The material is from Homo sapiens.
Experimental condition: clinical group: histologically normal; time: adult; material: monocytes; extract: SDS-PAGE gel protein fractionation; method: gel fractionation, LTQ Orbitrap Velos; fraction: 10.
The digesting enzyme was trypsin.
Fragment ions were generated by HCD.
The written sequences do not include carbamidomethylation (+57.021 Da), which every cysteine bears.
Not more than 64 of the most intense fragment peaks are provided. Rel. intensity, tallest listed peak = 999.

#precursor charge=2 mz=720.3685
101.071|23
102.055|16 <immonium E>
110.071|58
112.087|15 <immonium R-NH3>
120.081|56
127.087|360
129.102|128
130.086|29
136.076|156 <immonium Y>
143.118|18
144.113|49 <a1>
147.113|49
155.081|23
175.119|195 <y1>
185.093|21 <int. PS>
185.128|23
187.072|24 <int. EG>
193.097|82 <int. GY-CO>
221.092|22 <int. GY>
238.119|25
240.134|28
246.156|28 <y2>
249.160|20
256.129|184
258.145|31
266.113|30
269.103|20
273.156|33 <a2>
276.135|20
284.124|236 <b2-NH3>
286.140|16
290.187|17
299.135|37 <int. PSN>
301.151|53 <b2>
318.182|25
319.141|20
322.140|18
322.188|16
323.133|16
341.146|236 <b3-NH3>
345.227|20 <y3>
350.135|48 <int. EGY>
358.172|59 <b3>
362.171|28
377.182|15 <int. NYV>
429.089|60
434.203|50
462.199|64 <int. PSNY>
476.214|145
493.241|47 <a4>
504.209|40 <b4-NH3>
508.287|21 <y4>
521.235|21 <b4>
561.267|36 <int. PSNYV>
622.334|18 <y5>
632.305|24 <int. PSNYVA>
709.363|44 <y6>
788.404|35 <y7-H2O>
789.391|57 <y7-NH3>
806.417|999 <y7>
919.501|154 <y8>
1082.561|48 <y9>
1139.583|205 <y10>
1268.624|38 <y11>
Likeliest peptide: [+43.0058]-KEGYIPSNYVAR (high)
Mods: carbamylation on the N-terminus
Elemental formula: C64H98N18O20
Theoretical neutral mass: 1438.7205 Da
Error: +1.4 ppm
Share of listed intensity explained: 68%
Protein match: Tyrosine-protein kinase HCK (HCK, P08631)
Residues: 124-135
Organism: Homo sapiens